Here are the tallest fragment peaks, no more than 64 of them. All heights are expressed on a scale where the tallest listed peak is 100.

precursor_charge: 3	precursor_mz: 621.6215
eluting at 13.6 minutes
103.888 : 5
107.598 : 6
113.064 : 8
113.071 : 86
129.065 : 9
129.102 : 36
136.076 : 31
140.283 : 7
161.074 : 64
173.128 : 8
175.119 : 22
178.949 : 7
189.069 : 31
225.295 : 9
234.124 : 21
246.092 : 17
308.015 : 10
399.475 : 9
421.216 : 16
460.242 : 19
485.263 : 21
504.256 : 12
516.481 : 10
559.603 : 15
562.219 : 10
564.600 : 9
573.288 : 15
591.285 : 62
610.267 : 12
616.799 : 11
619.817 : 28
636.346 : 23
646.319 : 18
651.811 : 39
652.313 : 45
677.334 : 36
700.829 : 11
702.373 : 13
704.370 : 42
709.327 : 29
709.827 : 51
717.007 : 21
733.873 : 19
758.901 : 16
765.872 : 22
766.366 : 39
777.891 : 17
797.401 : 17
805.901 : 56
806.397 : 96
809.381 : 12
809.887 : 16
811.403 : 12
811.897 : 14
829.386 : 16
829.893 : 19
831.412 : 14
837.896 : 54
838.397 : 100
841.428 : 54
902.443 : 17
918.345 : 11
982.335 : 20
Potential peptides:
1) GMGSLDAM[Oxidation]DKHLSSQNR (prob. 0.99)
Elemental formula: C73H123N25O28S2 | Precursor mass error: +0.9 ppm | Protein match: Inosine-5'-monophosphate dehydrogenase 2 (IMPDH2, P12268) | Position in protein: 413-429 | Species: Homo sapiens
Ions assigned:
y15^2+i 838.40
y15-CH4SO^2+i 806.40
a2 161.07
y5 591.29
y15-CH4SO^2 805.90
y15^2 837.90
y7 841.43
y11^2+i 652.31
y6 704.37
y11^2 651.81
y13^2+i 766.37
y12-CH4SO^2 677.33
b2 189.07
y12^2 709.33
y11-CH4SO^2 619.82
y13^2 765.87
y1 175.12
y8^2 485.26
y15-NH3^2+i 829.89
y13-CH4SO^2 733.87
b3 246.09
y14^2+i 809.89
y7^2 421.22
y15-NH3^2 829.39
y14^2 809.38
y4 504.26

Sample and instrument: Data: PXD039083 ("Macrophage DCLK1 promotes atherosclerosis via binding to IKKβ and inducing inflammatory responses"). Taxon: Homo sapiens. Sample details: strain: HEK293T; material: cell lysate immunoprecipitate; genotype: Flag-DCLK1 overexpression; extract: co-immunoprecipitation. Protein cleavage by trypsin. Setup: Q Exactive Plus, HCD.